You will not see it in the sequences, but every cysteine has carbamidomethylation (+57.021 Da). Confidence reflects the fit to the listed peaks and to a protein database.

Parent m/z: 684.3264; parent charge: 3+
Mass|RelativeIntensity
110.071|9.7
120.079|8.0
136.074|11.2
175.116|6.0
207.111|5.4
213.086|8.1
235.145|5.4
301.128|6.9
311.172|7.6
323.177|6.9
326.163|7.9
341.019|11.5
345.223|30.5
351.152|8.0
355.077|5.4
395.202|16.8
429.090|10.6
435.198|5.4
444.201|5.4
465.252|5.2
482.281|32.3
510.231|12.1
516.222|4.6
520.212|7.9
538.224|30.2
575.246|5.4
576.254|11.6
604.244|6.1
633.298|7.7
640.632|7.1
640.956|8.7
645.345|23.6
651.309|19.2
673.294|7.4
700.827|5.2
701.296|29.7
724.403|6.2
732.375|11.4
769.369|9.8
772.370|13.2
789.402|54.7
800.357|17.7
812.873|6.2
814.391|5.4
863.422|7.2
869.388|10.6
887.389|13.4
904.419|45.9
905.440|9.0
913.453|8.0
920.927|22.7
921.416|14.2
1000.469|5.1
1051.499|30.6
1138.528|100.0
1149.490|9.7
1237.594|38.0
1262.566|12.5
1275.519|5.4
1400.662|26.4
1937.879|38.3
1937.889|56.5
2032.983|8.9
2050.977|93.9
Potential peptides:
  IPDTSHYVSFDGSYHAVR (prob. 0.99)
Observed mass: 2049.957 Da; Order taken from the database: D3-T4, A16-V17
Identified fragments: imm(H) at 110.071, imm(F) at 120.079, imm(Y) at 136.074, y(1) at 175.116, internal-PD at 213.086, internal-HY at 301.128, y(5)^2 at 323.177, b(6)^2 at 326.163, y(3) at 345.223, y(7)^2 at 395.202, y(8)-NH3^2 at 444.201, y(4)-NH3 at 465.252, y(4) at 482.281, internal-PDTSH at 538.224, b(6)-H2O at 633.298, y(5) at 645.345, b(6) at 651.309, y(12)^2 at 700.827, y(6) at 732.375, y(13)^2 at 769.369, y(7)-NH3 at 772.370, y(7) at 789.402, y(14)^2 at 812.873, y(8)-NH3 at 887.389, y(8) at 904.419, b(8) at 913.453, y(16)^2 at 920.927, b(9) at 1000.469, y(9) at 1051.499, y(10) at 1138.528, y(11) at 1237.594, b(11) at 1262.566, y(12) at 1400.662, y(17) at 1937.879

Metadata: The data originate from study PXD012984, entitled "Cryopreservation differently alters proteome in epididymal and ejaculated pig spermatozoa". Derived from Sus scrofa domesticus. The sample: material: spermatozoa. Protease for the digest: trypsin. Mass spectrometer: TripleTOF 5600.